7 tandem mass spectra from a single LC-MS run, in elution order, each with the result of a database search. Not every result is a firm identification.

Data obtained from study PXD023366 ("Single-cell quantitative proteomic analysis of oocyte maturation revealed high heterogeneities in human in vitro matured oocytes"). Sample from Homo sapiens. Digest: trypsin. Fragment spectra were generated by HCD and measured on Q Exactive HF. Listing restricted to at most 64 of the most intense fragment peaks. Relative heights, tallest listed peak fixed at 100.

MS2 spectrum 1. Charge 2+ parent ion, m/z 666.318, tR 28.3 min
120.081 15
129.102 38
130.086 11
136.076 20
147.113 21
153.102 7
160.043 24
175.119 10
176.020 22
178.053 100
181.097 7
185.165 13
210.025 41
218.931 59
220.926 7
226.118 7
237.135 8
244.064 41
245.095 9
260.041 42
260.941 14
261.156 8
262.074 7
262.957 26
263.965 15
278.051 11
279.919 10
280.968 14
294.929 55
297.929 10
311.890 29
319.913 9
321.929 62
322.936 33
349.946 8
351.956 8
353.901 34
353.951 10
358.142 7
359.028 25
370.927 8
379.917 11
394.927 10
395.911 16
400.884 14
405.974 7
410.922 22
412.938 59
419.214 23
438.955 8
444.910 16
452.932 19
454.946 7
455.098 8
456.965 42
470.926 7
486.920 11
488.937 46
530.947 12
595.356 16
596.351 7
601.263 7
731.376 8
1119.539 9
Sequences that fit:
1) PM[Oxidation]EINPEMLNK | very low, 25%
2) anything else | moderate, 75%
What each peak is:
129.102  y1-18
130.086  y1-17
147.113  y1
181.097  b2-64
245.095  b2
261.156  y2
601.263  b5
731.376  y6

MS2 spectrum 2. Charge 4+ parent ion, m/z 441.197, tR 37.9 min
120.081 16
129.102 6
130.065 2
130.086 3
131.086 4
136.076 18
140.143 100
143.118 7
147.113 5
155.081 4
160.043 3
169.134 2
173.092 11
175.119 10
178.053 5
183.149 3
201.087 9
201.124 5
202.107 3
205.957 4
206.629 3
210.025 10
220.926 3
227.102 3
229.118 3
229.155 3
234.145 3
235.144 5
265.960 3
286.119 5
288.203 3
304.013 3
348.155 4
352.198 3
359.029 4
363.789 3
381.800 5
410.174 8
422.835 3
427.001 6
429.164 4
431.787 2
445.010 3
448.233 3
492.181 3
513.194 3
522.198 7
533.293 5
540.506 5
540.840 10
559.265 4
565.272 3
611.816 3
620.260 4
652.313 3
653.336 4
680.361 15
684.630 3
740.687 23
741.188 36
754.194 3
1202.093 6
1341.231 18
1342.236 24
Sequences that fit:
1) YVM[Oxidation]LPVADQDQC[Carbamidomethyl]IR with a calcium ion in place of two protons (+37.947 Da); the site is not settled | low, 40%
2) anything else | low, 60%
What each peak is:
136.076  Imm-Y
175.119  y1
235.144  a2
288.203  y2
410.174  b3
429.164  y6^2
448.233  y3
513.194  y8-18^2
522.198  y8^2
559.265  y4-17
620.260  y10^2

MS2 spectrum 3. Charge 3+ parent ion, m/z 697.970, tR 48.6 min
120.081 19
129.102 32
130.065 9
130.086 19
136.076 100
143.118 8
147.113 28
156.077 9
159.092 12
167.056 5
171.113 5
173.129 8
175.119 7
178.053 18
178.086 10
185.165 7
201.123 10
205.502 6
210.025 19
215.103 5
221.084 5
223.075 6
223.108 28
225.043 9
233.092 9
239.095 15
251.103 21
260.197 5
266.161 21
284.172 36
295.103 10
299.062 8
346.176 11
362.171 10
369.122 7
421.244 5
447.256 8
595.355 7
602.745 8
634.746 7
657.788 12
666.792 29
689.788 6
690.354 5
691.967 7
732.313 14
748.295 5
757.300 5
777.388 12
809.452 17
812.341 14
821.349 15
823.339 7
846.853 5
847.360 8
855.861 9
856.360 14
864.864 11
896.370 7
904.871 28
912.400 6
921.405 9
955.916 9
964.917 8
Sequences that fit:
1) YSLSPGIGYMIQDTEDHK with a calcium ion in place of two protons (+37.947 Da); the site is not settled | low, 40%
2) anything else | low, 60%
What each peak is:
129.102  y1-18
130.086  y1-17
136.076  Imm-Y
143.118  int. GI-28
147.113  y1
171.113  int. GI
173.129  int. SL-28
201.123  int. SL
223.108  a2
233.092  b2-18
251.103  b2
266.161  y2-18
284.172  y2
346.176  b3-18
691.967  p-18^3
812.341  y14-18^2
821.349  y14^2
855.861  y15-18^2
856.360  y15-18^2 isotope
864.864  y15^2
912.400  y16-18^2
921.405  y16^2
955.916  y17-18^2
964.917  y17^2

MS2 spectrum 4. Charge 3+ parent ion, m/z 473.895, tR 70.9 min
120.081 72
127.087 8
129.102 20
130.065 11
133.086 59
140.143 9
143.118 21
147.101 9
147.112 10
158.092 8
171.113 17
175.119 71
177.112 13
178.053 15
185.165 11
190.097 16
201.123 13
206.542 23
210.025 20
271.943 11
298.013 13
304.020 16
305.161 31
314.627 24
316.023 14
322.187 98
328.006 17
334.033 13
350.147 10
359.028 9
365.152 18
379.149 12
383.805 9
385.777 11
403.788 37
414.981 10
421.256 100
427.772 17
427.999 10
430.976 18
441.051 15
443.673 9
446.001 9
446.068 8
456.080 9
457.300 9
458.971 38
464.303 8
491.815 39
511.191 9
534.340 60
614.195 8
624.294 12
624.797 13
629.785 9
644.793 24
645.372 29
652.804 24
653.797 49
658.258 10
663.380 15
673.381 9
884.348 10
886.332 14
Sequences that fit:
1) LGPC[Carbamidomethyl]SFAELVFR with an aluminium ion in place of three protons (+23.958 Da) (unlocalised) | high, 90%
What each peak is:
120.081  Imm-F
143.118  a2
158.092  y1-17
171.113  b2
175.119  y1
305.161  y2-17
322.187  y2
421.256  y3
534.340  y4
644.793  y11-18^2
653.797  y11^2
886.332  b8

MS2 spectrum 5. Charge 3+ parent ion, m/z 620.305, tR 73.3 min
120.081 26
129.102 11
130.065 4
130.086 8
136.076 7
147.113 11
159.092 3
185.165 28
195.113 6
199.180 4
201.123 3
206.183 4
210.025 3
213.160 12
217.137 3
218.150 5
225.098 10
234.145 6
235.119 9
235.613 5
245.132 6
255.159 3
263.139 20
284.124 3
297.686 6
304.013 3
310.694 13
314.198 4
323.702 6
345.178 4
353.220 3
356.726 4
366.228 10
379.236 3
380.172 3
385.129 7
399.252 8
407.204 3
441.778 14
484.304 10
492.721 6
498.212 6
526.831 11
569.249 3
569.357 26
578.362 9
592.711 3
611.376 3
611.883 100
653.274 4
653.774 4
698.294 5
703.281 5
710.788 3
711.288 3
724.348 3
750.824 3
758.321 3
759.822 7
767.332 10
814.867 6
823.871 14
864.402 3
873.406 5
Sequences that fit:
1) LVILDNYDLASEWAAK with a potassium ion in place of a proton (+37.956 Da) (unlocalised) | low, 40%
2) anything else | low, 60%
What each peak is:
129.102  y1-18
130.086  y1-17
136.076  Imm-Y
147.113  y1
159.092  Imm-W
185.165  a2
201.123  y2-17
213.160  b2
218.150  y2
653.274  y11^2
653.774  y11^2 isotope
710.788  y12^2
711.288  y12^2 isotope
758.321  y13-18^2
767.332  y13^2
814.867  y14-18^2
823.871  y14^2
864.402  y15-18^2
873.406  y15^2

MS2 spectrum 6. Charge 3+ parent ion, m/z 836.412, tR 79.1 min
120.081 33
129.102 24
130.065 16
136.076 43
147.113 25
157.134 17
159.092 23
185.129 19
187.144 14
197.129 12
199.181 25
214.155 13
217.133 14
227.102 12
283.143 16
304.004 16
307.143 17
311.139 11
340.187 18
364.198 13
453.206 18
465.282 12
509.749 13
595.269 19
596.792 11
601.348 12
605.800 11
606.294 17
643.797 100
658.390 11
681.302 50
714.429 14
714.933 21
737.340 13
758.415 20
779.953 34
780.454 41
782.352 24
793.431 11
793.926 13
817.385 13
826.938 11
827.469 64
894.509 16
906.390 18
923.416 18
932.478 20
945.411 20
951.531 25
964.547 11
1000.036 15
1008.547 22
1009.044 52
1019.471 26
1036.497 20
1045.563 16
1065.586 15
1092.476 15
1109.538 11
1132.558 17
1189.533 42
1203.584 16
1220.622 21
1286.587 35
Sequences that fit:
1) QLGWDHWIIAPPFYTPNYC[Carbamidomethyl]K via the M+1 peak | very high, 99%
Molecular formula: C121H164N28O29S
What each peak is:
120.081  Imm-F
129.102  y1-18
136.076  Imm-Y
147.113  y1
157.134  int. IA-28
159.092  Imm-W
185.129  int. IA
214.155  a2
283.143  int. FY-28
307.143  y2
311.139  int. FY
453.206  b7-18^2
509.749  b8-18^2
595.269  y9^2
606.294  int. PPFYT
643.797  y10^2
681.302  y5
737.340  b6
782.352  y6
906.390  b7-17
923.416  b7
945.411  y7
1019.471  b8-17
1036.497  b8
1092.476  y8
1132.558  b9-17
1189.533  y9
1203.584  b10-17
1220.622  b10
1286.587  y10

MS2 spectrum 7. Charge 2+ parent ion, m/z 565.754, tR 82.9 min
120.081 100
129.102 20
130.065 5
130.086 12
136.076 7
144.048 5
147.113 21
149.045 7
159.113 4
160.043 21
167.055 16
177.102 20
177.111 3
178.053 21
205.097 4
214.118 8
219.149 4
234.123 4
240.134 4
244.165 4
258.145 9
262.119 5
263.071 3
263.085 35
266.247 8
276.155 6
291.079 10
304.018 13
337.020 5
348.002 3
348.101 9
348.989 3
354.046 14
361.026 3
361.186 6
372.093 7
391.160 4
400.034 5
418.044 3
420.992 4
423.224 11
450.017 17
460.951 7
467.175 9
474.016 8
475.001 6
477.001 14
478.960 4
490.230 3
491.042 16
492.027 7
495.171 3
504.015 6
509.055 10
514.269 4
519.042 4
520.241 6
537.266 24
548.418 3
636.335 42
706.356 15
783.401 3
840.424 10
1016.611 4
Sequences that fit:
1) C[Pyro-carbamidomethyl]FGFVNFEK | moderate, 75%
2) anything else | very low, 25%
What each peak is:
120.081  Imm-F
129.102  y1-18
130.086  y1-17
147.113  y1
177.102  int. FG-28
205.097  int. FG
214.118  int. VN
234.123  int. NF-28
258.145  y2-18
262.119  int. NF
263.085  a2
276.155  y2
291.079  b2
348.101  b3
361.186  int. FVN
391.160  int. NFE
423.224  y3
467.175  a4
490.230  int. VNFE
495.171  b4
520.241  y4-17
537.266  y4
636.335  y5
783.401  y6
840.424  y7